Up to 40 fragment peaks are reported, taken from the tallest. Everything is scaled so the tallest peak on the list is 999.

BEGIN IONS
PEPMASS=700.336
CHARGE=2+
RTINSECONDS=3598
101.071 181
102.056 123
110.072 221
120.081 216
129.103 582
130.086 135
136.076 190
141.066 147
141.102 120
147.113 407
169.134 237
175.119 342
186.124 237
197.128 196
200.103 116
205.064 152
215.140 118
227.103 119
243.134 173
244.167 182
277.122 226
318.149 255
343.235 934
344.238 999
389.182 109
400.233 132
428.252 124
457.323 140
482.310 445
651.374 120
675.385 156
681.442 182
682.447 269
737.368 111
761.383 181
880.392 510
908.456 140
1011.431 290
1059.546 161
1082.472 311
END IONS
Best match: IM(diox)NTFSVM(ox)PSPK (85%)
Calculated monoisotopic mass: 1398.6523 Da | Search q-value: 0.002 | Neutral mass: 1398.657 Da
Fragment assignments: y1 at 147.11; y2 at 244.17; y4 at 428.25; y7 at 761.38; y8 at 908.46; b2 at 277.12; y1-H2O at 129.10; y1-NH3 at 130.09; y10-CH4SO at 1059.55; imm(F) at 120.08

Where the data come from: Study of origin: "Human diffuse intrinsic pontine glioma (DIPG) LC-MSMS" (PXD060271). Sample: Homo sapiens. For digestion, trypsin was used. Acquisition: HCD on Q Exactive HF.